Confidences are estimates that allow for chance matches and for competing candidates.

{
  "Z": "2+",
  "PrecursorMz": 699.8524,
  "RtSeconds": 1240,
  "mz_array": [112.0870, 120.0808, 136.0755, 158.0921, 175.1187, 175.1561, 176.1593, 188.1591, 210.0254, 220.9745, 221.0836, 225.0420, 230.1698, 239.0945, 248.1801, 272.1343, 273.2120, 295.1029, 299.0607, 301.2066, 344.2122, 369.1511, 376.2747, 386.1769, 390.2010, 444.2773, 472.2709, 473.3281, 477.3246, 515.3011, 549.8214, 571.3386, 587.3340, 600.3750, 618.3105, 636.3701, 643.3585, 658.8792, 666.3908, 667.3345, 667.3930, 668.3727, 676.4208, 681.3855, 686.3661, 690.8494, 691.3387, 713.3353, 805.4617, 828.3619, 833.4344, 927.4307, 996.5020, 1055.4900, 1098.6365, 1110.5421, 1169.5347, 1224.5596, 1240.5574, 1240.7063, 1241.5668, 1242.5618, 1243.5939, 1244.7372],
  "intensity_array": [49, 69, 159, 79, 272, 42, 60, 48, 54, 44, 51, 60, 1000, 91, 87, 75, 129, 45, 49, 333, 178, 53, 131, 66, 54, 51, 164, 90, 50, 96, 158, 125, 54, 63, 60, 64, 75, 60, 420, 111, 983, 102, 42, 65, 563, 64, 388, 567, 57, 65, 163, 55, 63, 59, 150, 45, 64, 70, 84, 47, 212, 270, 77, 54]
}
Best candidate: (tmt)-NQVDFYNNR, probability 99%
Formula: C58[13C]4H92N17[15N]O19 | Theoretical neutral mass: 1397.6891 Da | Error: +0.8 ppm | Matched intensity: 47% | Bonds covered: 8 of 8 | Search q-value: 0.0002 | Measured neutral mass: 1397.690 Da | Residues the ladder does not order: none
Annotation: y1 = 175.1187, y5 = 713.3353, y6 = 828.3619, y7 = 927.4307, y8 = 1055.4900, b1 = 344.2122, b2 = 472.2709, b3 = 571.3386, b4 = 686.3661, b5 = 833.4344, b6 = 996.5020, b7 = 1110.5421, y1-NH3 = 158.0921, y2-NH3 = 272.1343, y3-NH3 = 386.1769, a2 = 444.2773, precursor-H2O++ = 690.8494, precursor-NH3++ = 691.3387, imm R-NH3 = 112.0870, imm F = 120.0808, imm Y = 136.0755, tag ion = 230.1698

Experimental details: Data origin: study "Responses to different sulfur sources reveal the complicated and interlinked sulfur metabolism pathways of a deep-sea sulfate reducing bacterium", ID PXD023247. Sample: Oceanidesulfovibrio marinus. Experimental condition: run type: fraction series; strain: CS1; material: cells. The peptides come from proteins digested with trypsin. MS2 spectra: HCD, acquired on Q Exactive Plus.